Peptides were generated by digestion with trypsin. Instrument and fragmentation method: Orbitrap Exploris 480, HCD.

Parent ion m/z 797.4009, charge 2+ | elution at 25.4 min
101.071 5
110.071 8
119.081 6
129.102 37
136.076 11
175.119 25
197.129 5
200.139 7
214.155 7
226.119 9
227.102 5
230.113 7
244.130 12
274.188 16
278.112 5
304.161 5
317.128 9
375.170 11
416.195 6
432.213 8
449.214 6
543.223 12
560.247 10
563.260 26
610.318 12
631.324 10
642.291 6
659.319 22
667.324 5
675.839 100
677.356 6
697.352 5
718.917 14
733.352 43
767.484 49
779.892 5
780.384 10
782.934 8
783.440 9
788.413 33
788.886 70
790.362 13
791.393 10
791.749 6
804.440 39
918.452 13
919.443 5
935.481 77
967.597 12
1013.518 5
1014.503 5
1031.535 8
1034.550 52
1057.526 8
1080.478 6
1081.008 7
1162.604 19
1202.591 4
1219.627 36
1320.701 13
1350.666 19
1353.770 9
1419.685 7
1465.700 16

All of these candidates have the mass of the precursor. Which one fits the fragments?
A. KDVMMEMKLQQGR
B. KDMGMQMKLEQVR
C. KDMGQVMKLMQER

Option C: KDMGQVMKLMQER. The b and y ions that match come to 7 for A, 12 for B and 21 for C.

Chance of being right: 99%
Ions assigned:
101.071: Imm-Q
175.119: y_1
226.119: b_2-H2O
227.102: b_2-NH3
244.130: b_2
304.161: y_2
317.128: int MGQ
375.170: b_3
416.195: int MGQV
543.223: b_5-NH3
560.247: b_5
563.260: y_4
610.318: y_10++
631.324: a_6
642.291: b_6-NH3
659.319: b_6
667.324: y_11-NH3++
675.839: y_11++
733.352: y_12++
788.886: parent-NH3++
790.362: b_7
804.440: y_6
918.452: b_8
935.481: y_7
1013.518: b_9-H2O
1014.503: b_9-NH3
1031.535: b_9
1034.550: y_8
1162.604: y_9
1202.591: y_10-NH3
1219.627: y_10
1350.666: y_11
1419.685: b_12
1465.700: y_12